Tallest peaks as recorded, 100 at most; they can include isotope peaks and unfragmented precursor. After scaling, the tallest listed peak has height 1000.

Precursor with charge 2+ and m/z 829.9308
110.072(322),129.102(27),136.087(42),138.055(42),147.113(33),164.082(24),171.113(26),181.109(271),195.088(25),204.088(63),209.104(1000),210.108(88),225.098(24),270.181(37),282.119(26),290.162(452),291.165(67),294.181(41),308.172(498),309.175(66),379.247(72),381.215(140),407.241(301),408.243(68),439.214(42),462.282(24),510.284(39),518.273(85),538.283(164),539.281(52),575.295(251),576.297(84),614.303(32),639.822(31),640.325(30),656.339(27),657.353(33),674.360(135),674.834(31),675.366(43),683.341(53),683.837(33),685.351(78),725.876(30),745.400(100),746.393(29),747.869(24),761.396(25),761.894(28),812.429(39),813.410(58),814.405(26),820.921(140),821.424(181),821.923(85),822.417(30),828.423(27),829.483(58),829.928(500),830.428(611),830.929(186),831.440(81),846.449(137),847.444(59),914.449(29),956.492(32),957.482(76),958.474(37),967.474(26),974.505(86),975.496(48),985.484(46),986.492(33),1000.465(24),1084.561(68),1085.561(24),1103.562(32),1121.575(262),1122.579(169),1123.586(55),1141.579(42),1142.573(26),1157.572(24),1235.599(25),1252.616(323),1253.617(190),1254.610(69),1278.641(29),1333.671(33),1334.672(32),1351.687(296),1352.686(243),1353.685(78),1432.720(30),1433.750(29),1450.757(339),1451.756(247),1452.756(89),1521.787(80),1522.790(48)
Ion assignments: H immonium (110.072), y1-H2O+ (129.102), y1+ (147.113), int AV (171.113), a2+ (181.109), int GH (195.088), b2+ (209.104), b2+ isotope (210.108), int HS (225.098), int AVV (270.181), int GHS (282.119), b3-H2O+ (290.162), b3-H2O+ isotope (291.165), y2+ (294.181), b3+ (308.172), b3+ isotope (309.175), a4+ (379.247), y3+ (381.215), b4+ (407.241), b4+ isotope (408.243), a5+ (510.284), y4+ (518.273), b5+ (538.283), b5+ isotope (539.281), y5+ (575.295), y5+ isotope (576.297), b12++ (639.822), b12++ isotope (640.325), a6+ (657.353), y6+ (674.360), b13-NH3++ (674.834), y6+ isotope (675.366), b13++ (683.341), b13++ isotope (683.837), b6+ (685.351), y13++ (725.876), y7+ (745.400), b14-H2O++ (747.869), y14++ (761.396), y14++ isotope (761.894), b7+ (813.410), p-H2O++ (820.921), p-NH3++ (821.424), p-NH3++ isotope (821.923), p++ (829.928), p++ isotope (830.428), p++ 2nd isotope (830.929), y8+ (846.449), b8+ (914.449), y9-H2O+ (956.492), y9-NH3+ (957.482), b9-H2O+ (967.474), y9+ (974.505), b9+ (985.484), b9+ isotope (986.492), b10+ (1084.561), b10+ isotope (1085.561), y10-H2O+ (1103.562), y10+ (1121.575), y10+ isotope (1122.579), y10+ 2nd isotope (1123.586), b11+ (1141.579), b11+ isotope (1142.573), y11-NH3+ (1235.599), y11+ (1252.616), y11+ isotope (1253.617), y11+ 2nd isotope (1254.610), b12+ (1278.641), y12-H2O+ (1333.671), y12-H2O+ isotope (1334.672), y12+ (1351.687), y12+ isotope (1352.686), y12+ 2nd isotope (1353.685), y13+ (1450.757), y13+ isotope (1451.756), y13+ 2nd isotope (1452.756), y14+ (1521.787), y14+ isotope (1522.790)
Proposed peptide: HAVVMFQTAVGHSFK
Confidence: 0.99
Molecular formula: C76H115N21O19S | Error: +4.3 ppm | Matched intensity: 92% | Backbone bonds with an ion: 14 of 14 | Organism: Homo sapiens | Precursor neutral mass: 1657.847 Da

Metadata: Sample: Homo sapiens. Digested with trypsin. The data were collected using HCD fragmentation.